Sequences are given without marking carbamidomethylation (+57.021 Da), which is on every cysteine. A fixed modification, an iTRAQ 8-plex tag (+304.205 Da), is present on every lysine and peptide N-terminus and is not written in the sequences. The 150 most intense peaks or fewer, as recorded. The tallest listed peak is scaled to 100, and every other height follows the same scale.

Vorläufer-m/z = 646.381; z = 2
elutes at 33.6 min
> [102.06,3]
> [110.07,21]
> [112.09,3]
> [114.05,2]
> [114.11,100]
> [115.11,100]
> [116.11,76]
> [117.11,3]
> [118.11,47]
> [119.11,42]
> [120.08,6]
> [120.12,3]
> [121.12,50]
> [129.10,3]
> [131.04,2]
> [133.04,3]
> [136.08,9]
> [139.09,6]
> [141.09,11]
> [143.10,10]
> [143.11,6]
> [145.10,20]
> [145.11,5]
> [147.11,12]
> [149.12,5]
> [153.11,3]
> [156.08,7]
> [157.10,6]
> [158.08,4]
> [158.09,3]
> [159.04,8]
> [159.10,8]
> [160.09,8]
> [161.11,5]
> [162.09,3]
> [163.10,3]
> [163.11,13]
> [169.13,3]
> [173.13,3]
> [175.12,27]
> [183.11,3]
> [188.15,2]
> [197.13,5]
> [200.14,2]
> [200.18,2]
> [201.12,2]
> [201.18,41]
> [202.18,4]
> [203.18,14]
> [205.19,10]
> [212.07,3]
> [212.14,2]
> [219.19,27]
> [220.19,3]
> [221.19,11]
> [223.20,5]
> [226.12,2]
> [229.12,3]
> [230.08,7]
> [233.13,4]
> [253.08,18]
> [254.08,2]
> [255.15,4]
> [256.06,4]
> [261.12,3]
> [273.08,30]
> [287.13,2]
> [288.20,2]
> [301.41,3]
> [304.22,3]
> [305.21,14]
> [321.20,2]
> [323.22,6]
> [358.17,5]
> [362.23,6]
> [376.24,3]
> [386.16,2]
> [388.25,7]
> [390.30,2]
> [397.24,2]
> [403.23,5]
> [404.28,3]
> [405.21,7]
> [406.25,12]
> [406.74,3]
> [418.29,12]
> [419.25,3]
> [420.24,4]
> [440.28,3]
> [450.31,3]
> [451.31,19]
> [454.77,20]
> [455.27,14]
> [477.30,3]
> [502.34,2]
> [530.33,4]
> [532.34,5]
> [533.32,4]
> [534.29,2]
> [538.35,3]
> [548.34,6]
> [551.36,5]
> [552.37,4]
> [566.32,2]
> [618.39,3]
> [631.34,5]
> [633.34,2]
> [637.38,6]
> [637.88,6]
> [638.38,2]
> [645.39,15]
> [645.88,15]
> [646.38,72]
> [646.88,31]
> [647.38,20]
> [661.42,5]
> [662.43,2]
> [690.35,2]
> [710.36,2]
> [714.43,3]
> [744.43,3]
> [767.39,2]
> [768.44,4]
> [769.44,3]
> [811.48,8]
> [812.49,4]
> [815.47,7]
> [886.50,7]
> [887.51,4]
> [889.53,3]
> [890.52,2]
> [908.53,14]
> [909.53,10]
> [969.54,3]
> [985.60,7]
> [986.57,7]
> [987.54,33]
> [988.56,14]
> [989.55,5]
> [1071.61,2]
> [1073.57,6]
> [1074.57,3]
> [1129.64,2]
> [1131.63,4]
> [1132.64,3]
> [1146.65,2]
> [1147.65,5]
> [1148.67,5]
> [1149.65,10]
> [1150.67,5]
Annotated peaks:
102.06  imm. E
112.09  imm. R-NH3
114.11  reporter ion
115.11  reporter ion
116.11  reporter ion
117.11  reporter ion
118.11  reporter ion
119.11  reporter ion
120.12  reporter ion
121.12  reporter ion
158.09  y1-NH3
175.12  y1
287.13  y2-NH3
403.23  y3
477.30  b2
530.33  b3-H2O
548.34  b3
631.34  y5
637.38  prec-H2O++
637.88  prec-H2O++ 13C
638.38  prec-H2O++ 13C2
646.38  prec++
646.88  prec++ 13C
647.38  prec++ 13C2
661.42  b4
662.43  b4 13C
744.43  y6
815.47  y7
886.50  y8
887.51  y8 13C
889.53  b6
890.52  b6 13C
Potential peptides:
1. TAAIVEVER (prob. 0.80)
2. other (prob. 0.20)

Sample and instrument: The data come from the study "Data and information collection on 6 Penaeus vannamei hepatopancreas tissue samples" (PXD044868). Species sampled: Penaeus vannamei. Enzyme used for proteolysis: trypsin. Mass spectrometer: Q Exactive HF.